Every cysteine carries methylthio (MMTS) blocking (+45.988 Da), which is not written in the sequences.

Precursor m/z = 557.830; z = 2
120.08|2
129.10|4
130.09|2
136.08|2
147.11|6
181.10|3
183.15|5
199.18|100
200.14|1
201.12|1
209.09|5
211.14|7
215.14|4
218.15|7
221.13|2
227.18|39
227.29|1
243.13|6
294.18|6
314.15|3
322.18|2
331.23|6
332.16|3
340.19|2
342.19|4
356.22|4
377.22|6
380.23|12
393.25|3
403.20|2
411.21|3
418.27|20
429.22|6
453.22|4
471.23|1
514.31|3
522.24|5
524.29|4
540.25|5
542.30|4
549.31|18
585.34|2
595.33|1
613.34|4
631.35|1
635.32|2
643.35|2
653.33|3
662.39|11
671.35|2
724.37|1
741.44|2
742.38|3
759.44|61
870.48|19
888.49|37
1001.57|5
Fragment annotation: 129.10 [y1-H2O], 130.09 [y1-NH3], 147.11 [y1], 183.15 [int PL-CO], 199.18 [a2], 200.14 [y2-H2O], 201.12 [y2-NH3], 211.14 [int PL], 215.14 [int IE-CO], 218.15 [y2], 227.18 [b2], 243.13 [int IE], 314.15 [int LMS-H2O], 322.18 [int IEP-H2O], 331.23 [y3], 332.16 [int LMS], 340.19 [int IEP], 342.19 [int PLM], 356.22 [b3], 380.23 [y7^2+], 403.20 [int MSLA], 418.27 [y4], 429.22 [int PLMS], 471.23 [int EPLM], 542.30 [int PLMSL], 549.31 [y5], 613.34 [int PLMSLA], 662.39 [y6], 741.44 [y7-H2O], 759.44 [y7], 870.48 [y8-H2O], 888.49 [y8], 1001.57 [y9]
Suggested sequence: LIEPLMSLAK (confidence 99%)
PTMs: none; Chemical formula: C51H91N11O14S; Backbone bonds with an ion: 9 of 9; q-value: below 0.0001; Stretches of unproven order: none

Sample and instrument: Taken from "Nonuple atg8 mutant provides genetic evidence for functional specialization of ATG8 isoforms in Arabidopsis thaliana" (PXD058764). Source species: Arabidopsis thaliana. Conditions of this sample: strain: Col-0; material: seedlings, 7-day-old; extract: streptavidin pull-down of biotinylated proteins, on-bead trypsin digest. Cleavage enzyme: trypsin. Spectra from Orbitrap Exploris 480, fragmentation method HCD.